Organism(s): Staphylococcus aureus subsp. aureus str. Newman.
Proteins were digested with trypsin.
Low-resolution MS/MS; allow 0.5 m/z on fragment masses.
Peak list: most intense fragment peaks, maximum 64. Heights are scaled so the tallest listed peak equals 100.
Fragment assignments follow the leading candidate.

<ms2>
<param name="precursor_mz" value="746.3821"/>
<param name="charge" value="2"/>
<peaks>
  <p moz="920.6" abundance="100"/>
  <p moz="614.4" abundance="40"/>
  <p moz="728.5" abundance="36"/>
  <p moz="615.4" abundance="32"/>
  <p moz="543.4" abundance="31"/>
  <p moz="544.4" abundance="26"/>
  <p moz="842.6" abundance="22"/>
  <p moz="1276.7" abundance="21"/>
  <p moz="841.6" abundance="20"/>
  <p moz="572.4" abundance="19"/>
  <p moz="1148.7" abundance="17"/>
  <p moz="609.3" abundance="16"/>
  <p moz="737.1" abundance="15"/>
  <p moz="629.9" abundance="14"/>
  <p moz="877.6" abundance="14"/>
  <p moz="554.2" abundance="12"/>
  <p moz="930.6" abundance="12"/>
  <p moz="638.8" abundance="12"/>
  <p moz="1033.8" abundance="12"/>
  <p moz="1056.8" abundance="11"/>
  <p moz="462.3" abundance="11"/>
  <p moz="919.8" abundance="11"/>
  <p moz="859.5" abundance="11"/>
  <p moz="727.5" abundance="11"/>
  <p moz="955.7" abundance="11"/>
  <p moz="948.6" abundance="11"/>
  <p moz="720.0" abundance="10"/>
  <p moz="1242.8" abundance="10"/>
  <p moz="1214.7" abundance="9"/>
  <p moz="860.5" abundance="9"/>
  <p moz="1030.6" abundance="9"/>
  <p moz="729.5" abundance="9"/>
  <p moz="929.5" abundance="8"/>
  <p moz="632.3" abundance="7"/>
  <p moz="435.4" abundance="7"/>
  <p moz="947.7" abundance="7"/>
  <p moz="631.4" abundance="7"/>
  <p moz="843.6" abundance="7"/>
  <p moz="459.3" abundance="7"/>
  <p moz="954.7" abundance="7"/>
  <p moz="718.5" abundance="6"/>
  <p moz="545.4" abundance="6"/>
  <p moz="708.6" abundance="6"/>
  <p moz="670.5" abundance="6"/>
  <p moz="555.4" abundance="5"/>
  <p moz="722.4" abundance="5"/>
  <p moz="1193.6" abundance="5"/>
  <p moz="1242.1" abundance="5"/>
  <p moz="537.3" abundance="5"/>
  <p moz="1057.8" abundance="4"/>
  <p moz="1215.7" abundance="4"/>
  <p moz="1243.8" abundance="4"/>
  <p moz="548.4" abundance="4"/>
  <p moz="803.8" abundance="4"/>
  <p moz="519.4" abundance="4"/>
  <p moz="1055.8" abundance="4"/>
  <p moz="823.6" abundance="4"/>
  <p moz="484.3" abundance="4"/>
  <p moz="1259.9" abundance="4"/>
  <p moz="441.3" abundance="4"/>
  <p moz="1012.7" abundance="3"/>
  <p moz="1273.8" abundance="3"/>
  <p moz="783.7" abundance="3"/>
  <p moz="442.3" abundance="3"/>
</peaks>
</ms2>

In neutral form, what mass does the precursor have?
It is 1490.750 Da, since (m/z − 1.00728) × 2 gives that value.

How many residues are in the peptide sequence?
The peptide has 13 residues.

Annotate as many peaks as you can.
y4 = 462.3, y5 +F = 609.3, y6 +L = 722.4, y7 +T = 823.6, y8 +P = 920.6, y10 +DL = 1148.7, y11 +Q = 1276.7, y11^2 = 638.8, b4 = 459.3, b5 +L = 572.4, b9 = 1030.6, b10 +Y = 1193.6, y11-18^2 = 629.9, b4-18 = 441.3, b9-18 = 1012.7

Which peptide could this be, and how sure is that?
SQQDLPTLFYSGK[+8.0142] (prob. 99%)

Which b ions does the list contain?
b4, b5, b9 and b10.

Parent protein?
Lactonase drp35 (drp35, Q9S0S3), residues 3 to 15 (not unique: other genes encoding it, 15).

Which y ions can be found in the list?
y4, y5, y6, y7, y8, y10 and y11.